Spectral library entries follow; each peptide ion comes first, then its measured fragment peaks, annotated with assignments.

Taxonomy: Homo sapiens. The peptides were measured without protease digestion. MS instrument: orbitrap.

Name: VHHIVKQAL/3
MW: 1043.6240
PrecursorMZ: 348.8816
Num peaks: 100
74.06 5
83.69 5
83.71 16
83.71 6
84.04 14 imm(Q-NH3)
84.08 20 imm(K-NH3)
86.10 100 imm(L/I)
88.08 7
100.11 6
110.07 36 imm(H)
120.08 6
129.10 20
130.76 7
130.78 14
130.79 10
130.79 8
132.10 32 y1
136.08 6
137.06 4
137.07 17
139.02 10
147.98 3
149.02 3
165.31 2
166.06 5
166.09 2
168.07 2
169.09 2
173.60 3
177.99 2
183.04 2
185.16 3
195.11 5
201.13 13
203.14 9 y2
209.14 4 a2
210.67 6
216.01 19
220.11 6
222.12 2
223.16 3
228.17 3
232.00 3
234.02 12
234.10 5
237.13 23 b2
240.13 3
244.04 6
247.13 3
251.15 9
258.10 6
260.00 3
262.05 11
271.12 26
275.13 17
287.04 4
288.03 10
289.10 4
296.19 4
306.04 8
311.15 4
315.51 6
327.87 5
331.17 16
356.18 5 b3-H2O
366.95 21
368.92 9
374.19 36 b3
408.24 4
413.29 3
416.74 4
421.75 4 b7^2+
422.71 6
450.28 11
455.26 3
457.27 5 b8^2+
459.29 11 y4
476.27 3
487.28 13 b4
515.27 3
523.13 7
540.35 3
558.36 10 y5
586.34 8 b5
588.36 6
642.43 4
671.44 6 y6
674.31 31
677.41 7
696.06 11
699.09 7
773.38 11
785.48 5
786.47 12
808.50 22 y7
814.47 18
885.54 19
945.56 46 y8
949.52 4
998.62 15
Confidence in the match: high

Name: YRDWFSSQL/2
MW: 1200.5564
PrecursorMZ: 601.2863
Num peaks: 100
83.71 5
83.72 5
83.72 6
84.04 38 imm(Q-NH3)
84.08 70
86.10 93 imm(L/I)
87.06 6
101.07 34 imm(Q)
102.06 10
105.07 10
110.07 9
120.08 62 imm(F)
129.07 7
129.10 99
130.80 5
130.81 9
130.82 5
132.10 32 y1
136.08 25 imm(Y)
147.08 4 internal SS-CO
157.06 5 internal SS-H2O
159.09 10 imm(W)
173.13 15
175.07 9 internal SS
181.06 4
183.15 4
188.07 8
197.13 13
198.09 5 internal SQ-H2O
199.18 4
199.22 7
200.14 5
201.12 16
205.10 8
213.09 5
215.14 5
216.10 28 internal SQ
229.12 6
231.10 7
232.11 4
240.10 3
241.08 10
242.15 28 y2-H2O
243.13 38 y2-NH3
259.09 5
259.12 9
260.16 15 y2
262.12 8
267.11 4
283.13 7
285.12 4
312.15 9
320.17 9 b2
330.17 21 y3-NH3
381.18 4
435.20 12 b3
449.24 5
471.26 4
516.26 4
554.24 5
584.35 6
593.28 5 a4
598.37 3
603.22 4
604.32 5
605.28 7 internal RDWF
621.28 30 b4
667.32 12
690.29 4
716.36 4
717.40 10
729.43 4
731.44 4
740.35 66 a5
768.35 100 b5
777.33 4
783.48 11
809.37 7
814.38 4
827.38 42 a6
832.43 16
837.37 33 b6-H2O
855.38 83 b6
862.45 4
896.40 10
896.48 4
906.39 7
907.38 3
914.42 30 a7
923.42 11
924.39 36 b7-H2O
924.48 4
942.41 42 b7
945.52 11
959.44 6
1042.47 13 a8
1070.47 32 b8
1108.67 4
1148.51 12
1208.71 6
Confidence in the match: high

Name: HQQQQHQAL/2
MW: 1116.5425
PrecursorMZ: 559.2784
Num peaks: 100
81.03 3
83.67 3
83.69 9
84.08 28
86.10 8 imm(L/I)
97.03 3
100.11 4
102.06 3
110.07 57 imm(H)
112.05 18
129.10 33
130.75 4
130.76 3
130.76 5
130.77 6
132.10 6 y1
136.06 7
136.08 3
152.06 6
155.08 2
155.09 8
167.08 7
172.11 2 internal QA-CO
182.09 2
183.15 2
189.09 2
199.07 1
200.10 3 internal QA
201.12 13
217.08 2
225.10 2
226.15 4
228.13 1
231.10 2
240.10 3
240.13 2
243.13 1
248.11 3 b2-H2O
249.10 9 b2-NH3
266.12 16 b2
268.13 2
273.16 2
277.14 2
288.04 1
294.17 8
313.19 7 y3-H2O
314.17 2 y3-NH3
331.15 2
331.20 3 y3
336.80 2
360.58 1
371.67 2
376.17 3 b3-H2O
385.18 3 b6-H2O^2+
427.00 3
430.98 1
431.23 7
433.21 2
434.69 2
440.69 3
442.02 3
449.70 4 b7-NH3^2+
468.26 5 y4
485.72 4
522.24 8 b4
532.04 3
536.65 3
541.76 8
547.58 2
549.32 3
550.27 3 prec-H2O^2+
555.59 2
561.58 3
588.10 3
588.22 3
633.27 5 b5-NH3
642.32 4
650.30 19 b5
677.72 3
759.36 22 a6
771.36 8
787.36 48 b6
804.38 27
832.37 3
835.40 4 y7-NH3
846.36 3
852.43 3 y7
885.41 18
887.42 15 a7
915.42 88 b7
941.44 8
951.42 6
958.46 9 a8
963.47 5 y8-NH3
968.44 20 b8-H2O
980.49 3 y8
986.45 56 b8
1004.46 8
1100.53 40
1117.55 100 prec
Confidence in the match: high

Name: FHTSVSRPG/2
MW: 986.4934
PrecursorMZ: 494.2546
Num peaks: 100
70.07 8 imm(P)
72.08 7 imm(V)
83.69 3
83.70 3
83.71 3
84.05 2
84.08 6
86.10 8
87.04 3
91.05 2
100.11 2
102.06 2
110.07 17 imm(H)
120.08 5 imm(F)
129.05 2
129.10 10
130.77 2
130.78 4
130.79 3
132.10 2
136.06 4
136.08 2
156.08 1
165.08 2
166.05 1
166.06 11
173.09 4 y2
187.11 2 internal SV
189.09 5 internal TS
193.04 7
195.09 1
199.98 1
201.14 3
212.12 4
216.10 3
217.08 5
219.98 2
225.10 1
225.11 2
233.16 2
239.11 6 internal HT
240.01 3
241.99 2
242.02 2
243.04 2
246.06 2
252.01 2
257.14 16 a2
260.00 10
260.03 2
268.11 18
278.01 3
284.00 26
284.03 7
285.14 85 b2
293.10 12
297.04 3
302.01 4
310.01 17
310.03 2
310.05 5
314.01 2
316.02 1
324.15 2
325.04 3
343.05 2
368.17 2 b3-H2O
378.04 2
386.18 8 b3
388.04 6
394.98 7
396.05 7
399.21 1
414.00 2
416.23 6 y4
438.24 3
455.20 1 b4-H2O
467.21 3
467.73 3
476.02 3
479.26 2
515.30 4 y5
523.11 1
531.29 6
593.00 2
595.02 5
602.27 2
602.33 37 y6
629.03 3
658.29 2
659.35 2
685.36 19 y7-H2O
703.37 100 y7
713.36 3
822.42 53 y8-H2O
840.43 35 y8
887.51 5
952.47 14
969.49 62
988.56 17
Confidence in the match: high

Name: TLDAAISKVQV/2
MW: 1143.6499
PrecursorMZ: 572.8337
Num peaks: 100
83.71 6
83.72 5
84.04 13 imm(Q-NH3)
86.10 100 imm(L/I)
89.06 17
100.11 65
101.07 10 imm(Q)
102.06 7
104.05 27
110.07 15
120.08 25
129.10 31
130.80 5
132.10 38
133.09 17
136.08 59
157.13 12
165.16 5
166.06 9
166.09 17
167.15 15
173.09 17
177.11 5
185.09 5
185.13 8
187.14 45 a2
197.13 5 b2-H2O
199.18 17
201.09 10
201.12 5
205.10 9
215.14 24 b2
223.16 5
227.18 19
228.13 6 y2-H2O
229.12 7 y2-NH3
233.10 5
233.15 34
234.12 8
242.19 3
243.13 7
244.09 6
249.10 4
249.16 6
251.15 28
258.11 4
263.14 10
300.12 4
322.19 17
330.17 10 b3
345.14 20
346.15 36
348.70 4
375.13 11
433.69 3
454.23 4 b5-H2O
461.21 9
469.26 14
473.31 4 y4
540.33 5
541.84 13
549.24 8
560.34 13 y5
568.32 32
666.28 8
673.43 9 y6
685.39 6
696.38 18
712.30 8
741.38 4
744.46 5 y7
745.35 6
755.35 3
775.45 5
783.34 14
803.44 4
811.41 20
840.36 10
847.32 5
856.39 7
858.44 7
866.37 37
867.37 4
882.41 13
884.39 26
894.45 25
900.43 5
909.47 9
912.46 16
914.43 10
930.53 13 y9
949.49 6
977.48 10
987.43 7
995.49 37
1013.50 8
1015.43 9
1047.64 62
1064.58 9
1127.59 6
Confidence in the match: high

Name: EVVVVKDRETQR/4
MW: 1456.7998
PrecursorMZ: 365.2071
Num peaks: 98
120.08 3
127.09 1
129.10 16
130.05 3
130.09 1
136.08 2
138.09 3
140.14 1
155.12 2
156.08 1
158.09 2 y1-NH3
159.08 2
167.09 2
171.15 19 internal VV-CO
175.12 12 y1
183.11 32
189.09 1
194.09 1
195.09 4
199.14 5 internal VV
201.12 2 a2
211.11 1 b2-H2O
211.12 2
221.10 1
229.12 2 b2
239.11 8
249.10 1
252.11 1
272.14 1 internal DR
286.15 1 y2-NH3
289.16 1
303.18 2 y2
307.66 3
308.16 5
309.13 2
313.19 3
316.67 11
317.17 13
321.66 3
322.16 3
330.67 8
331.17 18
331.19 2
347.19 3
378.68 4
387.69 11
404.23 3 y3
436.23 3
439.25 3
441.25 1
456.27 2
457.75 1 y7-H2O^2+
461.25 3
473.28 2
495.27 2
505.25 2
507.28 1 y8-H2O^2+
523.26 5
524.27 7
533.27 1 y4
536.26 1
555.34 2
562.30 5
565.87 1
572.36 4
601.37 1
612.36 10
629.39 6
633.33 2
637.30 2
638.31 3
643.32 3
648.30 2
660.33 1
661.32 4
689.37 16 y5
691.33 1
709.35 4
728.45 46
747.37 7
757.36 24
762.38 1
775.37 44
787.37 6 y6-NH3
804.40 15 y6
828.40 8
846.40 9
857.45 2
875.47 1
898.44 3
915.47 15 y7-NH3
932.49 64 y7
1011.50 4
1014.54 11 y8-NH3
1031.56 100 y8
1113.61 3 y9-NH3
1130.63 56 y9
1229.71 5
Confidence in the match: high